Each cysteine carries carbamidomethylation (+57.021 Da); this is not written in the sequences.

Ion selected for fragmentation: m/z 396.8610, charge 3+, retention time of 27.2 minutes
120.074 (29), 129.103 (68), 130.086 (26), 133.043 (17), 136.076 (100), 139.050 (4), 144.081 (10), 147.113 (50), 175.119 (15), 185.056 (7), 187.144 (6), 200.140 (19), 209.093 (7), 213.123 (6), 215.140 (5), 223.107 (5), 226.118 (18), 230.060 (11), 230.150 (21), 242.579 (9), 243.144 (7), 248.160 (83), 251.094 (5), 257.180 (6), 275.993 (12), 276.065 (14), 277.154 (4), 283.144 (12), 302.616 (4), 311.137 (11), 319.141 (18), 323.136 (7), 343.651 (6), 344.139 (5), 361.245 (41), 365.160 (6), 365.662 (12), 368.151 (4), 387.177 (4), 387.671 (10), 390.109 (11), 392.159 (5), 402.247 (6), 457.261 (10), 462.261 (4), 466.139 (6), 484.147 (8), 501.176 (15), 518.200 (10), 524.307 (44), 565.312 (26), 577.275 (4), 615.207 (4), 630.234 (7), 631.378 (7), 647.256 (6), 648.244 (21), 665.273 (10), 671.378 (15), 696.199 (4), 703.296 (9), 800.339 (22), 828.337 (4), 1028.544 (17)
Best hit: CDNKFYITK - 0.99
Mass error: -2.8 ppm; Matched intensity: 67%; Cleavages seen: 8 of 8; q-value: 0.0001; Measured neutral mass: 1187.561 Da; Residues the ladder does not order: none
Annotation: y1 (147.113) | y2 (248.160) | y3 (361.245) | y4 (524.307) | y5 (671.378) | y7++ (457.261) | y8 (1028.544) | b2 (276.065) | b3 (390.109) | b4 (518.200) | b5 (665.273) | b6 (828.337) | y1-H2O (129.103) | y1-NH3 (130.086) | y2-H2O (230.150) | b4-NH3 (501.176) | b4-NH3++ (251.094) | b5-H2O (647.256) | b5-NH3 (648.244) | a1 (133.043) | a6 (800.339) | internal IT-CO (187.144) | internal IT (215.140) | internal NK (243.144) | internal YI (277.154) | internal FY-CO (283.144) | internal FY (311.137) | immonium Y (136.076)

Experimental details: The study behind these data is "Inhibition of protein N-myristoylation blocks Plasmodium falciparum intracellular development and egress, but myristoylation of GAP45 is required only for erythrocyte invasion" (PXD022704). This sample is of Plasmodium falciparum 3D7 origin. Peptides were generated by digestion with trypsin. MS used: Q Exactive.